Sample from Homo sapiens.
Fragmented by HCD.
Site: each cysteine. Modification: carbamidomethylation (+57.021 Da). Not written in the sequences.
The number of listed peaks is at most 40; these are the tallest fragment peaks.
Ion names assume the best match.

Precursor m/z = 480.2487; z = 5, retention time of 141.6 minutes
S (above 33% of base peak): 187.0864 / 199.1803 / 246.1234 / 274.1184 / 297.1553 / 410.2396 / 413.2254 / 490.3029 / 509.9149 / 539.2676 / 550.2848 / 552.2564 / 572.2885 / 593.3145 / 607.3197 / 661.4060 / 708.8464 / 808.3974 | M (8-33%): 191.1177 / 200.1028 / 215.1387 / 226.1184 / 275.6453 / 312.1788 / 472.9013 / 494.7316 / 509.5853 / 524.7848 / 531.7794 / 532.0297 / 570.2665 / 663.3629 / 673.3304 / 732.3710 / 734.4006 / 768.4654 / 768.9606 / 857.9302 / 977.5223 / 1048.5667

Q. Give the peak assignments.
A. int(AQ) (200.1028) | int(PAG) (226.1184) | a2 (246.1234) | b2 (274.1184) | y4++ (275.6453) | int(PAGA) (297.1553) | y2 (312.1788) | int(PAGAL) (410.2396) | y3 (413.2254) | y13+++ (472.9013) | y10++ (524.7848) | y15+++ (539.2676) | y4 (550.2848) | b6-H2O (552.2564) | b6 (570.2665) | y16+++ (572.2885) | y11++ (593.3145) | y5 (663.3629) | y12++ (673.3304) | y13++ (708.8464) | y6 (734.4006) | y15++ (808.3974) | y16++ (857.9302) | y9 (977.5223) | y10 (1048.5667)

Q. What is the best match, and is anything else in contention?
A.
1) SWPAGALVAQACHAATAALHTHR (prob. 99%)

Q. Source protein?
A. Putative peptidyl-tRNA hydrolase PTRHD1 (PTRHD1, Q6GMV3), residues 41 to 63.

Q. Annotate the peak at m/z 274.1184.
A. The identity of the m/z 274.1184 peak is b2: the first 2 residues (SW), charge 1+.

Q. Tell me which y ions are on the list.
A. y2, y3, y4, y5, y6, y9, y10, y11, y12, y13, y15 and y16.

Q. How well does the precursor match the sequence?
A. m/z calculated: 480.2457. Resulting error: +6.3 ppm.